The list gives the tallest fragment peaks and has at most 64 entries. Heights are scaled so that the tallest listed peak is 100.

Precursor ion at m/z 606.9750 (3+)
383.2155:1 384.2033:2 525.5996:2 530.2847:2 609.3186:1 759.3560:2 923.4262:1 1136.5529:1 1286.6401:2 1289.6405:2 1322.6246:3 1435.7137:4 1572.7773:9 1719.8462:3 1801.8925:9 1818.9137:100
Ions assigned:
1818.9137: precursor
1572.7773: y11
1435.7137: y10
1719.8462: y12
1322.6246: y9
530.2847: y4
759.3560: y6
384.2033: b3
1289.6405: b9
383.2155: y3
1136.5529: y8
Best candidate: VFHIWK[+86.0368]YDNFAHR [good]
Formula: C88H119N23O20; Calculated monoisotopic mass: 1817.9002 Da; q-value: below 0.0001; Neutral mass: 1817.903 Da; Order not fixed by the main ion series: K6-Y7, D8-N9, A11-R13

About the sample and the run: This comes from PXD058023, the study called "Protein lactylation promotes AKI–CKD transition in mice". Taxon: Mus musculus. Conditions of this sample: material: kidney. The enzyme used for digestion was trypsin. The experiment used timsTOF Pro as its mass spectrometer. Peaks come from MaxQuant's processed lists, in which most multiply charged fragments are given as 1+.